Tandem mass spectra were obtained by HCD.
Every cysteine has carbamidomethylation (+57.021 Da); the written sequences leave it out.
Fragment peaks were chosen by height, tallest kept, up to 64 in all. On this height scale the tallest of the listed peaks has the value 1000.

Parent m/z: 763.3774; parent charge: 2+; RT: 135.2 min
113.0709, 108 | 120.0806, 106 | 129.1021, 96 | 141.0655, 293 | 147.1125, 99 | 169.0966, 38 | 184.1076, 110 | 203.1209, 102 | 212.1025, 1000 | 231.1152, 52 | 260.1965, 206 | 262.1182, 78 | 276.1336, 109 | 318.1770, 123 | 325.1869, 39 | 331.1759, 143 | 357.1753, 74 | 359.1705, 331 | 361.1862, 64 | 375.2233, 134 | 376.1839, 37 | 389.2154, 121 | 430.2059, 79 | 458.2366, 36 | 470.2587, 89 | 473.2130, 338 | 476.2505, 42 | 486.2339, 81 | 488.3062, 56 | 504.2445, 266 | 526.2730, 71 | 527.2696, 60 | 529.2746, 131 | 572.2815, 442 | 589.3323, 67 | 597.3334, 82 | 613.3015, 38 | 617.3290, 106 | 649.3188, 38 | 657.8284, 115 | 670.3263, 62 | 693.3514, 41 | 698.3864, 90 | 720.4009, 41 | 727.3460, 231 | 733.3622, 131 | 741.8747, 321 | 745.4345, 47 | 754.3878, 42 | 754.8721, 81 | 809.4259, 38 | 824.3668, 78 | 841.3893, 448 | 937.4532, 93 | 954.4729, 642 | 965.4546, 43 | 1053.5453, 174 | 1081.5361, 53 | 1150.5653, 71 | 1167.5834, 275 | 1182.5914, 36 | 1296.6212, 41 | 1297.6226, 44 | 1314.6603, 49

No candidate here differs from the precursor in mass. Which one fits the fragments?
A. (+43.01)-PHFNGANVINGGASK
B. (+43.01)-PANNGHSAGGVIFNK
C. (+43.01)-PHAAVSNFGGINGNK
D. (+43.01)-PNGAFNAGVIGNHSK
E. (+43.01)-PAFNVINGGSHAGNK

E
Compare the matched b and y ions: 4 for A, 6 for B, 5 for C, 3 for D and 20 for E.

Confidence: very strong, 99%
Matched peaks:
147.1125 y1
318.1770 y3
389.2154 y4
526.2730 y5
613.3015 y6
670.3263 y7
727.3460 y8
841.3893 y9
954.4729 y10
1053.5453 y11
527.2696 y11^2
1167.5834 y12
1314.6603 y13
657.8284 y13^2
693.3514 y14^2
141.0655 b1
212.1025 b2
359.1705 b3
473.2130 b4
572.2815 b5
129.1021 y1-H2O
824.3668 y9-NH3
937.4532 y10-NH3
1150.5653 y12-NH3
1297.6226 y13-NH3
649.3188 y13-NH3^2
113.0709 a1
184.1076 a2
331.1759 a3
262.1182 FN internal
361.1862 FNV internal
120.0806 immonium F